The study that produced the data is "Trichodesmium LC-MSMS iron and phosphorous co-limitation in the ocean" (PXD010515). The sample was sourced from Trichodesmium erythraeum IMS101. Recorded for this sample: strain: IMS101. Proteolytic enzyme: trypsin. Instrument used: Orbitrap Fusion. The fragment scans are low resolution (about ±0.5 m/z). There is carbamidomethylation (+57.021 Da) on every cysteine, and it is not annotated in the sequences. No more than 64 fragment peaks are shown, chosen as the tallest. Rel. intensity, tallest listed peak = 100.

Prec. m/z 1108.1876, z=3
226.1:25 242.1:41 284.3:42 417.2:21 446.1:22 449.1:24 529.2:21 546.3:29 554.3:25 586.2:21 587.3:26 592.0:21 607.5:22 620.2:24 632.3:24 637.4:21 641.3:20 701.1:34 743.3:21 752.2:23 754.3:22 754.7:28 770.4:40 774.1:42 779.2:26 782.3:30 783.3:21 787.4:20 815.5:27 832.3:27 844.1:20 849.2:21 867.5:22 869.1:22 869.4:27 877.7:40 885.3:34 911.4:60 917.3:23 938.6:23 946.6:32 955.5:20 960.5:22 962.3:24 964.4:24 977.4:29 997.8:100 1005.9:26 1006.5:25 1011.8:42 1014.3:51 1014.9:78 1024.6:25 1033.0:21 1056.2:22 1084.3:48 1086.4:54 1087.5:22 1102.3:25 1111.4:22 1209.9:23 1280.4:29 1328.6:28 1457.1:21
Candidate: AVLQPQNGNFLIPEDDEDESSIEVEQNHR (confidence 0.90)
Modified residues: none
Formula: C140H216N40O54
Monoisotopic mass: 3321.5386 Da
Mass error: +0.7 ppm
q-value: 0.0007
Source protein: Uncharacterized protein (Tery_2286, Q112R3)
Order not fixed by the main ion series: A1-L3, Q4-Q6, N7-I12, P13-D15, D16-S20, V24-E25, Q26-R29
Peak assignments:
226.1 25 unknown
242.1 41 unknown
284.3 42 b3
417.2 21 unknown
446.1 22 unknown
449.1 24 unknown
529.2 21 unknown
546.3 29 unknown
554.3 25 y4
586.2 21 unknown
587.3 26 unknown
592.0 21 unknown
607.5 22 unknown
620.2 24 b6-NH3
632.3 24 unknown
637.4 21 b6
641.3 20 unknown
701.1 34 unknown
743.3 21 unknown
752.2 23 y19^3 or b14-H2O^2
754.3 22 unknown
754.7 28 unknown
770.4 40 unknown
774.1 42 unknown
779.2 26 unknown
782.3 30 y6
783.3 21 unknown
787.4 20 unknown
815.5 27 unknown
832.3 27 unknown
844.1 20 y14^2
849.2 21 unknown
867.5 22 b16-H2O^2
869.1 22 unknown
869.4 27 unknown
877.7 40 unknown
885.3 34 unknown
911.4 60 y7
917.3 23 unknown
938.6 23 unknown
946.6 32 unknown
955.5 20 unknown
960.5 22 unknown
962.3 24 unknown
964.4 24 unknown
977.4 29 unknown
997.8 100 unknown
1005.9 26 unknown
1006.5 25 y8-H2O
1011.8 42 unknown
1014.3 51 unknown
1014.9 78 y17^2
1024.6 25 y8
1033.0 21 unknown
1056.2 22 unknown
1084.3 48 unknown
1086.4 54 unknown
1087.5 22 unknown
1102.3 25 p-H2O^3
1111.4 22 y9
1209.9 23 unknown
1280.4 29 unknown
1328.6 28 unknown
1457.1 21 unknown